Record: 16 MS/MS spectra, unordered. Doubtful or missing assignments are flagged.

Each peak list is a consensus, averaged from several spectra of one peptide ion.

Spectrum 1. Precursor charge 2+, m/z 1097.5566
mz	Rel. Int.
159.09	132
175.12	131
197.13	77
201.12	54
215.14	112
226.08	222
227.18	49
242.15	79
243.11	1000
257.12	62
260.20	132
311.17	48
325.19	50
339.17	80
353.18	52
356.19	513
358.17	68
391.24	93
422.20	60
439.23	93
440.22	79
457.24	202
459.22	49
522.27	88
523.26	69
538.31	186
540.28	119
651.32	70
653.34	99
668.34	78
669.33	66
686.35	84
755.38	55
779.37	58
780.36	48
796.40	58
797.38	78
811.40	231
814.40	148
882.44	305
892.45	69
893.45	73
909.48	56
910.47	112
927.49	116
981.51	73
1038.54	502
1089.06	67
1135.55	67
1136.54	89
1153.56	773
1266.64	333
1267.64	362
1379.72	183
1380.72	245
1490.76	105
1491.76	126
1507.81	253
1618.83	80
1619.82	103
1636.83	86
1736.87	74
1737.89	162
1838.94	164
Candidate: NQLTTQQ[Deamidated]LIN[Deamidated]GVAGTDFMLK
ID confidence: fairly confident
Runners-up: NQLTTQ[Deamidated]QLIN[Deamidated]GVAGTDFMLK [doubtful]
The doubt is over which residue is modified.
Modified residues: deamidation on Q7 and deamidation on N10 | Monoisotopic mass: 2193.0987 Da | Matched intensity: 80% | Protein's organism: Escherichia coli | Order not shown by the fragments: N1-Q2, G14-T15, L19-K20
Peak labels (best match): 243.11 [b2] | 1153.56 [y11] | 356.19 [b3] | 1038.54 [y10] | 1267.64 [y12 M+1] | 1266.64 [y12] | 882.44 [y8] | 1380.72 [y13 M+1] | 811.40 [y7] | 226.08 [b2-NH3] | 457.24 [b4] | 538.31 [y4] | 1379.72 [y13] | 1838.94 [y17] | 1737.89 [y16] | 260.20 [y2] | 1491.76 [y14-NH3] | 540.28 [b5-H2O] | 215.14 [LT internal] | 910.47 [b8-H2O] | 1490.76 [y14-H2O] | 1619.82 [y15-NH3] | 653.34 [y5] | 391.24 [y3] | 439.23 [b4-H2O] | 1136.54 [y11-NH3] | 1636.83 [y15] | 686.35 [b6] | 1618.83 [y15-H2O] | 339.17 [b3-NH3] | 440.22 [b4-NH3] | 242.15 [QL internal] | 668.34 [b6-H2O] | 797.38 [b7-H2O] | 197.13 [LT-H2O internal] | 981.51 [y9] | 1135.55 [y11-H2O] | 1089.06 [p-NH3++] | 669.33 [b6-NH3] | 227.18 [LI internal]

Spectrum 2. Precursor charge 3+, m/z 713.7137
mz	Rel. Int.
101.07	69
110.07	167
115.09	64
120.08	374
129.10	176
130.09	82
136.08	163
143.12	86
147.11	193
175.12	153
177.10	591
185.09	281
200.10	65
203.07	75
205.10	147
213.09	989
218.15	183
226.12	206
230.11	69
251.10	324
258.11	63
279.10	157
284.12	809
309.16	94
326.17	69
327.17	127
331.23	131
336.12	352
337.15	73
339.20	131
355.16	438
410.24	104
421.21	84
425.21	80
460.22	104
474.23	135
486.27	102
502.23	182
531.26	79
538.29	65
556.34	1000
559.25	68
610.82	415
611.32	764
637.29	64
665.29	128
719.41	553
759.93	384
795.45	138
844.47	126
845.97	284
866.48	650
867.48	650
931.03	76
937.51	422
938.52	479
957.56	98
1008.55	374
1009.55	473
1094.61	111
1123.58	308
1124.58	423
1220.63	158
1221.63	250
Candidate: N[Deamidated]YGITAPIDVHLMVKPVDR
ID confidence: confident
Modified residues: deamidation on N1 | Monoisotopic mass: 2138.1194 Da | Matched intensity: 17% | Protein's organism: Escherichia coli | Order not shown by the fragments: N1-Y2, P7-V10, M13-K15, P16-D18
Peak labels: 759.93 [y13++] | 336.12 [b3] | 251.10 [a2] | 845.97 [y15++] | 110.07 [imm H] | 136.08 [imm Y] | 279.10 [b2] | 175.12 [y1] | 795.45 [y14++] | 844.47 [y7] | 1094.61 [y9] | 486.27 [y4] | 957.56 [y8] | 931.03 [y17++] | 326.17 [PID internal]

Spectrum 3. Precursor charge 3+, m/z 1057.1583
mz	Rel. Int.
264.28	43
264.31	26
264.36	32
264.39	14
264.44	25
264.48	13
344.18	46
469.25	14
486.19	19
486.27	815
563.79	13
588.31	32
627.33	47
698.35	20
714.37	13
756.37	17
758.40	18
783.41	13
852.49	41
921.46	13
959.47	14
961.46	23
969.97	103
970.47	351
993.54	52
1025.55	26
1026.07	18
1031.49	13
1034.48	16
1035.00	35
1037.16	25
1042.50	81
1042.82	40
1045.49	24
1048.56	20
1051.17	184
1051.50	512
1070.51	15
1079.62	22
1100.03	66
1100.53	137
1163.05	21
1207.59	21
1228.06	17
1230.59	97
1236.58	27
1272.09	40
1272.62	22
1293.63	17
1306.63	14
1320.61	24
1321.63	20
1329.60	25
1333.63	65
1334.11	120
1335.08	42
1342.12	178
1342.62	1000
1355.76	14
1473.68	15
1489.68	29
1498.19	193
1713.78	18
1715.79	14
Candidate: NQLRDEVDRTVTHMQDEAAN[Deamidated]FPDPVDR
ID confidence: fairly confident
Modified residues: deamidation on N20 | Monoisotopic mass: 3168.4531 Da | Matched intensity: 77% | Protein's organism: Escherichia coli | Order not shown by the fragments: N1-R4, V7-D8, T10-T12, H13-D16, A19-N20, P22-D23, P24-D26
Peak labels: 1342.62 [b23++] | 486.27 [y4] | 1051.50 [p-NH3+++] | 970.47 [b8] | 1498.19 [b26++] | 1051.17 [p-H2O+++] | 1100.53 [y19++] | 1334.11 [b23-NH3++] | 969.97 [b16++] | 1333.63 [b23-H2O++] | 627.33 [b5] | 1272.09 [y22++] | 1035.00 [b17++ M+1] | 1489.68 [b26-NH3++] | 1236.58 [b21++] | 1329.60 [y23++] | 1320.61 [y23-H2O++] | 961.46 [b16-NH3++] | 1163.05 [b20++] | 1207.59 [y21++] | 698.35 [y6] | 756.37 [b6] | 1228.06 [b21-NH3++] | 1034.48 [b17++] | 469.25 [y4-NH3] | 1031.49 [y9] | 714.37 [b12++] | 563.79 [b9++]

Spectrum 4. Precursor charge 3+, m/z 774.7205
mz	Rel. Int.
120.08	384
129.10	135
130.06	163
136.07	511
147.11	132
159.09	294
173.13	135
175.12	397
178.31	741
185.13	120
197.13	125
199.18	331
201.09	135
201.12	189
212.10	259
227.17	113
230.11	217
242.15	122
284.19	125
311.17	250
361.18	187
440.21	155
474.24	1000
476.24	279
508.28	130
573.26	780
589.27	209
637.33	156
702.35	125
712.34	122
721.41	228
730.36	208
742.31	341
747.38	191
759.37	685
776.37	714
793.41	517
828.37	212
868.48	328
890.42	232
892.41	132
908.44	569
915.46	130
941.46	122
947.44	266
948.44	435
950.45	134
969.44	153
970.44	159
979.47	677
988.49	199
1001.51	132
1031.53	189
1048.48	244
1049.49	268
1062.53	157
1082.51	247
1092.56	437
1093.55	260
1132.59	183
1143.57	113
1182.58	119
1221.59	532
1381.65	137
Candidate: NSLGN[Deamidated]LFSVEVLTGMGIDPAMR
ID confidence: tentative
Runners-up: N[Deamidated]SLGNLFSVEVLTGMGIDPAMR [doubtful]
The doubt is over which residue is modified.
Protein's organism: Escherichia coli
Peak labels (best match): 474.24 [y4] | 759.37 [y7] | 175.12 [y1] | 120.08 [imm F] | 1049.49 [y10 M+1] | 947.44 [y9] | 1048.48 [y10] | 890.42 [y8] | 589.27 [y5] | 747.38 [b7] | 1062.53 [b10] | 915.46 [b9-H2O] | 702.35 [y6] | 1143.57 [b11-H2O]

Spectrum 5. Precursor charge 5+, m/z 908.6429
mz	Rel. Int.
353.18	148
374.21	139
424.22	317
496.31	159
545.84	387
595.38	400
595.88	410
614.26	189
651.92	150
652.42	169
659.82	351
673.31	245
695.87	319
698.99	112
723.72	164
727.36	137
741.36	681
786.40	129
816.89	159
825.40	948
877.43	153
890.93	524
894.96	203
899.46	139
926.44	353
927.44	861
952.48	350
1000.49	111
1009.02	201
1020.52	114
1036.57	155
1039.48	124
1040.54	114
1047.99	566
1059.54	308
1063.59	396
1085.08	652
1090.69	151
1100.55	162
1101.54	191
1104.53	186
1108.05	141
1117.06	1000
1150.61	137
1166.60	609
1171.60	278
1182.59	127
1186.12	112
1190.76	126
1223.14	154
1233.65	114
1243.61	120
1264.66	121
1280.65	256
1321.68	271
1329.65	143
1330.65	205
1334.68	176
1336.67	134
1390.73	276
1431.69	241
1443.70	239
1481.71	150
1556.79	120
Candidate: NHGLSPRDPVMNYPAMAQDLVDTLDAQQIDKATFIGHSMGGK
ID confidence: fairly confident
Modified residues: none | Monoisotopic mass: 4538.1781 Da | Matched intensity: 48% | Protein's organism: Escherichia coli | Order not shown by the fragments: N1-D8, P9-N12, P14-A15, A26-D30, K31-F34, G36-K42
Peak labels: 1117.06 [y21++] | 825.40 [b15++] | 741.36 [b13++] | 1166.60 [y22++] | 1047.99 [b19++] | 890.93 [b16++] | 926.44 [b17++] | 659.82 [b12++] | 952.48 [y18++] | 1059.54 [y20++] | 1280.65 [y24++] | 673.31 [y7] | 894.96 [y17++] | 1009.02 [y19++] | 614.26 [PAMAQD internal] | 1104.53 [b20++] | 816.89 [b15-NH3++] | 1223.14 [y23++] | 877.43 [b8] | 1481.71 [b13] | 1108.05 [y21-H2O++] | 786.40 [y8] | 1039.48 [b19-NH3++] | 1233.65 [y12] | 698.99 [b19+++]

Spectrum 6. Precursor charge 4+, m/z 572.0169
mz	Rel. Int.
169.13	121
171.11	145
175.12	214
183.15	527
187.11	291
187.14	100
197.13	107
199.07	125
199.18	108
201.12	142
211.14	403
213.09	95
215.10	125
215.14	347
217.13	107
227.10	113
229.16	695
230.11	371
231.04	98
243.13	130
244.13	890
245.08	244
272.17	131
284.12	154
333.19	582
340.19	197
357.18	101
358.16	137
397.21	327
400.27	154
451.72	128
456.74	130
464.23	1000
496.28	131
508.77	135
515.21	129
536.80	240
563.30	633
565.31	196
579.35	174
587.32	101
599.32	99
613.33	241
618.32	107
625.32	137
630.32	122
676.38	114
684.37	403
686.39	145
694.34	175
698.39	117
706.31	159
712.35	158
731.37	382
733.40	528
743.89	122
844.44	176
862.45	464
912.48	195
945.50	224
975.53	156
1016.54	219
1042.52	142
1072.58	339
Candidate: N[Deamidated]GTSIDTSM[Oxidation]GMTPLEGLVMGTR
ID confidence: tentative
Runners-up: N[Deamidated]GTSIDTSMGM[Oxidation]TPLEGLVMGTR [doubtful]
The doubt is over which residue is modified.
Peak labels (best match): 464.23 [y4] | 563.30 [y5] | 333.19 [y3] | 733.40 [y7] | 862.45 [y8] | 1072.58 [y10] | 397.21 [PLEG internal] | 536.80 [y10++] | 175.12 [y1] | 340.19 [PLE internal] | 975.53 [y9] | 676.38 [y6] | 587.32 [y11++]

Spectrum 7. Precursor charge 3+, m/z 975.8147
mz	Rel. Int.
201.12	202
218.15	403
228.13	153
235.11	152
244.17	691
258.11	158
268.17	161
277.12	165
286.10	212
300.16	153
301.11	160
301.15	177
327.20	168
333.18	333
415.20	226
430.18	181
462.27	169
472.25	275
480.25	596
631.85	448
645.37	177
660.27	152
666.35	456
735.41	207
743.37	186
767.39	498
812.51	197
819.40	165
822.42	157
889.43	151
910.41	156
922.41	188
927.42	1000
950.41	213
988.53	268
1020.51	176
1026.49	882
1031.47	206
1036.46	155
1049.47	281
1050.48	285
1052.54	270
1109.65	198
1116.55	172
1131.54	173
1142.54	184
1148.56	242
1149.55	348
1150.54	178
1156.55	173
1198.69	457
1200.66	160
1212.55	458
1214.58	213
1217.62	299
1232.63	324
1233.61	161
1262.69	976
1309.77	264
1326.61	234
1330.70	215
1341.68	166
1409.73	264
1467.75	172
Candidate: NSVETM[Oxidation]MVN[Deamidated]LEGVEIPLGM[Oxidation]ISQYLPK
ID confidence: tentative
Runners-up: NSVETMM[Oxidation]VN[Deamidated]LEGVEIPLGM[Oxidation]ISQYLPK [doubtful]
The doubt is over which residue is modified.
Peak labels (best match): 1262.69 [y11] | 244.17 [y2] | 1198.69 [y11-CH4SO] | 631.85 [y11++] | 1052.54 [y9] | 735.41 [y6] | 301.15 [b3] | 660.27 [b6-H2O]

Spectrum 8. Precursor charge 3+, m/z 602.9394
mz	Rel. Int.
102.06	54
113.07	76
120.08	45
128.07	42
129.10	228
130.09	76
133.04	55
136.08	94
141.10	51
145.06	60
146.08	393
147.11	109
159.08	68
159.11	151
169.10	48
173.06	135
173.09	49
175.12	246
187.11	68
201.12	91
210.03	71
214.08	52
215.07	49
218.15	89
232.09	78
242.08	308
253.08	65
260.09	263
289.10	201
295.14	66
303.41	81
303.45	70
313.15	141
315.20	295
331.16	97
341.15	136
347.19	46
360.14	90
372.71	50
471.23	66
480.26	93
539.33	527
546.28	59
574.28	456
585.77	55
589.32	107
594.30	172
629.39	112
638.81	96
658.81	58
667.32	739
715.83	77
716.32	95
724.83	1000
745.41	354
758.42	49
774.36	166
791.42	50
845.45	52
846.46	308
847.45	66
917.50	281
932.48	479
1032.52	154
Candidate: N[Deamidated]GSVDGEGMTNN[Deamidated]GRGALR
ID confidence: confident
Modified residues: deamidation on N1 and deamidation on N12 | Monoisotopic mass: 1805.7962 Da | Matched intensity: 48% | Order not shown by the fragments: N1-G2, G8-M9, T10-N11, G13-L17
Peak labels: 724.83 [y14++] | 667.32 [y13++] | 574.28 [y11++] | 242.08 [b3-H2O] | 315.20 [y6++] | 260.09 [b3] | 175.12 [y1] | 774.36 [y15++] | 159.11 [SV-CO internal] | 341.15 [b4-H2O] | 173.06 [b2] | 629.39 [y6] | 638.81 [y12++] | 716.32 [y14-NH3++] | 480.26 [y9++] | 232.09 [a3] | 715.83 [y14-H2O++] | 187.11 [SV internal] | 145.06 [a2] | 658.81 [y13-NH3++] | 102.06 [imm E] | 372.71 [y7++] | 169.10 [SV-H2O internal]

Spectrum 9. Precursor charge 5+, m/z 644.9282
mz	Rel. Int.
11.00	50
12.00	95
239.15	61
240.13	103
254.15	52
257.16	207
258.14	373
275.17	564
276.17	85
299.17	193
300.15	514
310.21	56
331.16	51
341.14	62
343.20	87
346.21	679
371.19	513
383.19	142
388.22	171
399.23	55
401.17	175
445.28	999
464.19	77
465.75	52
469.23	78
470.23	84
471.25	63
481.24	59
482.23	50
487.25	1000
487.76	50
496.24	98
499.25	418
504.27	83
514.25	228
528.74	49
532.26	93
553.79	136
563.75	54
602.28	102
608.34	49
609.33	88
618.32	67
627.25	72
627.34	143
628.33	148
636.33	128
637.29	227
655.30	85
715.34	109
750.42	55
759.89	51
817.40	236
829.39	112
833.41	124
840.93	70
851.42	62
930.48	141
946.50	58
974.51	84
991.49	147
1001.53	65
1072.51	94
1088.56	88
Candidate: NTPIGDGPVLLPDNHYLSTQSALSKDPNEK
ID confidence: fairly confident
Modified residues: none | Monoisotopic mass: 3219.6048 Da | Matched intensity: 34% | Order not shown by the fragments: N1-G7, P8-V9, P12-H15, Y16-Q20, S24-K25, P27-K30
Peak labels: 487.25 [y4] | 258.14 [y2-H2O] | 817.40 [y7] | 637.29 [b7-H2O] | 383.19 [PIGD internal] | 930.48 [y8] | 833.41 [b9-H2O] | 715.34 [y19+++] | 602.28 [y5] | 1072.51 [y19++] | 1088.56 [y10] | 655.30 [b7] | 470.23 [y4-NH3] | 469.23 [y4-H2O] | 464.19 [PDNH internal] | 627.25 [PDNHY internal] | 840.93 [y15++] | 1001.53 [y9] | 341.14 [PNE internal] | 851.42 [b9] | 946.50 [b10-H2O] | 310.21 [PVL internal] | 254.15 [GPV internal] | 465.75 [y8++] | 331.16 [SKD internal]

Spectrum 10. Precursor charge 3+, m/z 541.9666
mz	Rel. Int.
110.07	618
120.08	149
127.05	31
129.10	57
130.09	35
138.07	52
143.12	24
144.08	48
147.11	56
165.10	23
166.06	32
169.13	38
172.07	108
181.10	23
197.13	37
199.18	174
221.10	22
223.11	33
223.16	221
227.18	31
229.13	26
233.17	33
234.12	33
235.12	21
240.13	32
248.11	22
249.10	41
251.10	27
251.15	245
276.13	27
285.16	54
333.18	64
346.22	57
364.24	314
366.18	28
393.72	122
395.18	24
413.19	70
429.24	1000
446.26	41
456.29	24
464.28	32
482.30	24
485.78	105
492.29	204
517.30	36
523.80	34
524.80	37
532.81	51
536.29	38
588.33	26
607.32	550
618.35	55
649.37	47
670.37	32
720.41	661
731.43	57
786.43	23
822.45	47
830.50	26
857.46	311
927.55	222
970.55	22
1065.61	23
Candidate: NGLFQHPVLTAIGEK
ID confidence: confident
Modified residues: none | Monoisotopic mass: 1622.8780 Da | Matched intensity: 45% | Order not shown by the fragments: N1-G2, F4-Q5, G13-E14
Peak labels: 429.24 [y4-NH3] | 110.07 [imm H] | 927.55 [y9] | 120.08 [imm F] | 172.07 [b2] | 413.19 [FQH internal] | 333.18 [y3] | 731.43 [y7] | 129.10 [y1-H2O] | 147.11 [y1] | 618.35 [y6] | 285.16 [b3] | 532.81 [y10++] | 144.08 [a2] | 446.26 [y4] | 169.13 [PV-CO internal] | 197.13 [PV internal] | 517.30 [y5] | 130.09 [y1-NH3] | 523.80 [y10-H2O++] | 464.28 [y9++] | 670.37 [y12++] | 276.13 [FQ internal] | 588.33 [y11-NH3++] | 830.50 [y8] | 482.30 [PVLTA internal] | 235.12 [HP internal]

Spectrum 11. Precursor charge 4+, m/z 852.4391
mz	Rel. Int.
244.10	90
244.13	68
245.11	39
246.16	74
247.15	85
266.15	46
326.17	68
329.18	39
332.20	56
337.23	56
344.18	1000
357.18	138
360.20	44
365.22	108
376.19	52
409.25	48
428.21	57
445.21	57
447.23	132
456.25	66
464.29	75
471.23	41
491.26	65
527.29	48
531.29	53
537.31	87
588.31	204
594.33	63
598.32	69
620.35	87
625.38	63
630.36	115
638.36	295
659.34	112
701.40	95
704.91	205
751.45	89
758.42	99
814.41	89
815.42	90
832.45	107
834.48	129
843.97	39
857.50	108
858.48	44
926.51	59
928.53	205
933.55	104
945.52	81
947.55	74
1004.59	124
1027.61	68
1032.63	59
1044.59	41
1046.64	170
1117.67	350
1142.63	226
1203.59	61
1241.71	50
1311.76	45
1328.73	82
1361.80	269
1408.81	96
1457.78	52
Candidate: NELVAAMGEEN[Deamidated]QTLNLAAQPPAVVLMAGLQGAGK
ID confidence: tentative
Runners-up: NELVAAMGEENQTLN[Deamidated]LAAQPPAVVLMAGLQGAGK [tentative]
The doubt is over which residue is modified.
Protein's organism: Escherichia coli
Peak labels (best match): 704.91 [y15++] | 357.18 [b3] | 630.36 [y7] | 832.45 [y9] | 1408.81 [y15] | 701.40 [y8] | 244.10 [b2] | 815.42 [y9-NH3] | 945.52 [y10] | 598.32 [b6] | 456.25 [b4] | 332.20 [y4] | 527.29 [b5] | 1311.76 [y14] | 1044.59 [y11] | 329.18 [a3]

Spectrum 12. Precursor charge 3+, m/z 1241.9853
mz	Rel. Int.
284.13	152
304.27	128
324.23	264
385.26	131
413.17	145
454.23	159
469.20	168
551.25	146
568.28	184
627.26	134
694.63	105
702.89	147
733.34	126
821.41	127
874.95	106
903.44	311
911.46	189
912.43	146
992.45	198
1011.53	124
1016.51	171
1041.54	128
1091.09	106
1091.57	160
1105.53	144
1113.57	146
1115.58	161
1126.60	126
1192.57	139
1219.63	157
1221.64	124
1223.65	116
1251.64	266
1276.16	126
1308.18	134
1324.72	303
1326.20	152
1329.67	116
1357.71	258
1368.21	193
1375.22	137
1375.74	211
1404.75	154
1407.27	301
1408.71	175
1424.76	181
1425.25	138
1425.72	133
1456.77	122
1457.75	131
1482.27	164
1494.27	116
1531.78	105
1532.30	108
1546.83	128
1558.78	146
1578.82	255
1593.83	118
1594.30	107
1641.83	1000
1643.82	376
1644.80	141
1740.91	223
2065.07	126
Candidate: PAIGDNPFVVVLPDVVIDDASADPLRYNLAAM[Oxidation]IAR
ID confidence: fairly confident
Modified residues: oxidation on M32 | Monoisotopic mass: 3722.9342 Da | Matched intensity: 32% | Protein's organism: Escherichia coli | Order not shown by the fragments: P1-D5, P7-F8, P13-D19, A20-D23, P24-Y27, L29-R35
Peak labels: 1407.27 [y26++] | 1251.64 [y23++] | 1357.71 [y25++] | 1578.82 [y29++] | 911.46 [b9] | 568.28 [b6] | 1424.76 [y27-CH4SO++] | 1482.27 [b28++] | 1091.57 [b11-H2O] | 454.23 [b5] | 1219.63 [y23-CH4SO++] | 1404.75 [y12] | 284.13 [ADP internal] | 702.89 [y12++] | 551.25 [b6-NH3] | 1425.25 [b27++] | 1308.18 [y24++] | 1546.83 [y29-CH4SO++] | 1276.16 [y24-CH4SO++] | 1456.77 [y27++] | 874.95 [y16++]

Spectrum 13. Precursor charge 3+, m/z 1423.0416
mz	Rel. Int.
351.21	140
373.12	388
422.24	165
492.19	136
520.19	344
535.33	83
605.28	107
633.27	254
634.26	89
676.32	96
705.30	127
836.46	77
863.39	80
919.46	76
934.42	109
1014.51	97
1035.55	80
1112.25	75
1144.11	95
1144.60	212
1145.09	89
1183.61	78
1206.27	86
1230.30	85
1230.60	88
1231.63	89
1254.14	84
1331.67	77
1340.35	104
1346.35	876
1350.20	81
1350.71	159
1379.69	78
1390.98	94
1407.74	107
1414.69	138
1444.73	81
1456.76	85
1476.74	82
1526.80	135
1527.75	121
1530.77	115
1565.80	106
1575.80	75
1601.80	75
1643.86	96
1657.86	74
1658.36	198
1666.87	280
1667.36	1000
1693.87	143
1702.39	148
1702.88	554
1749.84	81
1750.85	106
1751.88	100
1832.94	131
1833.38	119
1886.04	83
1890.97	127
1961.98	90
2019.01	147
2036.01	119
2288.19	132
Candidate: MVPC[Carbamidomethyl]DFIAPAITHN[Deamidated]PLSDHHQKLLSNFFAQTEALAFGK
ID confidence: leaning
Runners-up: MVPC[Carbamidomethyl]DFIAPAITHNPLSDHHQKLLSN[Deamidated]FFAQTEALAFGK [doubtful]
The doubt is over which residue is modified.
Protein's organism: Escherichia coli
Peak labels (best match): 1667.36 [y30++] | 1346.35 [y36+++] | 1702.88 [y31++] | 373.12 [PC[Carbamidomethyl]D internal] | 520.19 [PC[Carbamidomethyl]DF internal] | 633.27 [PC[Carbamidomethyl]DFI internal] | 1144.60 [y20++ M+1] | 1658.36 [y30-H2O++] | 422.24 [y4] | 1350.71 [y24++ M+1] | 2019.01 [y36++] | 1693.87 [y31-H2O++] | 351.21 [y3] | 1526.80 [y27++] | 1832.94 [y33++] | 1530.77 [y14] | 934.42 [b8] | 1407.74 [y25++] | 1643.86 [y15] | 1144.11 [y20++] | 1961.98 [y35-NH3++] | 1145.09 [y20++ M+2] | 535.33 [y5] | 1350.20 [y24++] | 863.39 [b7] | 1035.55 [y10] | 836.46 [y8]

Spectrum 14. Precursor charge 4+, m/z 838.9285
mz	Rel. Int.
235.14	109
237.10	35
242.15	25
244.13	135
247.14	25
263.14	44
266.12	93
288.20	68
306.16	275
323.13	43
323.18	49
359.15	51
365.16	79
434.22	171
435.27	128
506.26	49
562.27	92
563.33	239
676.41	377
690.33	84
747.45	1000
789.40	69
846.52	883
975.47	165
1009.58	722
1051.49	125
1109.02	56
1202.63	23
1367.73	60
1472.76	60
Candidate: PAHQQQVADILRDPEASEN[Deamidated]DKYVALQFLR
ID confidence: confident
Modified residues: deamidation on N19 | Monoisotopic mass: 3351.6848 Da | Matched intensity: 92% | Protein's organism: Escherichia coli | Order not shown by the fragments: P1-H3, A8-D9, I10-D13, P14-E18, N19-K21, L28-R29
Peak labels: 747.45 [y6] | 846.52 [y7] | 1009.58 [y8] | 676.41 [y5] | 306.16 [b3] | 563.33 [y4] | 434.22 [b4] | 975.47 [b9] | 244.13 [DK internal] | 435.27 [y3] | 235.14 [YV-CO internal] | 266.12 [HQ internal] | 562.27 [b5] | 690.33 [b6] | 789.40 [b7] | 288.20 [y2] | 1472.76 [b13] | 1367.73 [y11] | 359.15 [N[Deamidated]DK internal] | 506.26 [DKYV internal] | 263.14 [YV internal] | 242.15 [LQ internal]

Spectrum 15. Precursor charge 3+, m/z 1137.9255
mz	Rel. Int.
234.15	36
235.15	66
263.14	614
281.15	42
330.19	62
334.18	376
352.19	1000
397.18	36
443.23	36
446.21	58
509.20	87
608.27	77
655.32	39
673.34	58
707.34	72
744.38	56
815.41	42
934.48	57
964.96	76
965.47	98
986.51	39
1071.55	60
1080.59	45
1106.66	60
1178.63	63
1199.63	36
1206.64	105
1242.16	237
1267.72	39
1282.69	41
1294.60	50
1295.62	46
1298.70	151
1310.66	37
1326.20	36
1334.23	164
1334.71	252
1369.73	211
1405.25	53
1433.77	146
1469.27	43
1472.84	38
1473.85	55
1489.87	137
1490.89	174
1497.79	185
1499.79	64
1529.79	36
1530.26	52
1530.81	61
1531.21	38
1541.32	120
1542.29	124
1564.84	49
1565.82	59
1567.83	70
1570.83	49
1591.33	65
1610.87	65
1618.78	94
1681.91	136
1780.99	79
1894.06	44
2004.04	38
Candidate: MVVSGAGAAAIAC[Carbamidomethyl]MN[Deamidated]LLVALGLQKHNIVVC[Carbamidomethyl]DSK
ID confidence: confident
Modified residues: carbamidomethylation on C13, deamidation on N15 and carbamidomethylation on C30 | Monoisotopic mass: 3410.7546 Da | Matched intensity: 23% | Protein's organism: Escherichia coli | Order not shown by the fragments: M1-V2, S4-A8, I11-L16, G21-Q23, N26-I27, C30-D31, S32-K33
Peak labels: 1334.71 [y24++] | 1497.79 [y13] | 1681.91 [y15] | 509.20 [y4] | 1780.99 [y16] | 608.27 [y5] | 707.34 [y6] | 1610.87 [y14] | 1591.33 [y31++] | 330.19 [b3] | 1071.55 [y9] | 673.34 [b8] | 934.48 [y8] | 744.38 [b9] | 1894.06 [y17] | 815.41 [b10] | 655.32 [b8-H2O] | 1310.66 [y11-NH3] | 1199.63 [y10] | 1326.20 [y24-NH3++] | 234.15 [y2]

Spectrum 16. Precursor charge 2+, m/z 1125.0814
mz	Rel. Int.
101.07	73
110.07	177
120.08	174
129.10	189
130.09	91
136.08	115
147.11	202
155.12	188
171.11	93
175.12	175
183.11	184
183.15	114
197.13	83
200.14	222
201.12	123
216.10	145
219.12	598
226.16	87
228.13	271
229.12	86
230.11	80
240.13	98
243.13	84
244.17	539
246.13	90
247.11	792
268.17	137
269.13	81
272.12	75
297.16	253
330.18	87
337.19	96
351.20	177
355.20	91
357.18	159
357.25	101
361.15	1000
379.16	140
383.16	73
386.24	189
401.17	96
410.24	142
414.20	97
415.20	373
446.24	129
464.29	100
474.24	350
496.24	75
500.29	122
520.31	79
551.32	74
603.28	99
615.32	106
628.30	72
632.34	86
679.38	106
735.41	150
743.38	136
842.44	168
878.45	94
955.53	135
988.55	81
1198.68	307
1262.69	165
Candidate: M[Oxidation]VNLEGVDIPLGM[Oxidation]ISQYLPK
ID confidence: confident
Modified residues: oxidation on M1 and oxidation on M13 | Monoisotopic mass: 2248.1483 Da | Matched intensity: 63% | Protein's organism: Escherichia coli | Order not shown by the fragments: M1-V2, G6-I9, P10-I14, S15-Q16
Peak labels: 361.15 [b3] | 247.11 [b2] | 219.12 [a2] | 244.17 [y2] | 415.20 [PLGM[Oxidation] internal] | 474.24 [b4] | 1198.68 [y11-CH4SO] | 297.16 [b3-CH4SO] | 147.11 [y1] | 129.10 [y1-H2O] | 183.11 [b2-CH4SO] | 1262.69 [y11] | 357.18 [NLE internal] | 735.41 [y6] | 410.24 [b4-CH4SO] | 379.16 [SQY internal] | 268.17 [PLG internal] | 446.24 [a4] | 136.08 [imm Y] | 679.38 [y12-H2O++] | 615.32 [PLGM[Oxidation]IS internal] | 357.25 [y3] | 603.28 [b5] | 414.20 [NLEG internal] | 401.17 [EGVD internal] | 130.09 [y1-NH3] | 226.16 [y2-H2O] | 988.55 [y9-CH4SO] | 520.31 [y4] | 272.12 [GVD internal] | 101.07 [imm Q]

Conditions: Sample from Escherichia coli. Fragmentation type: HCD.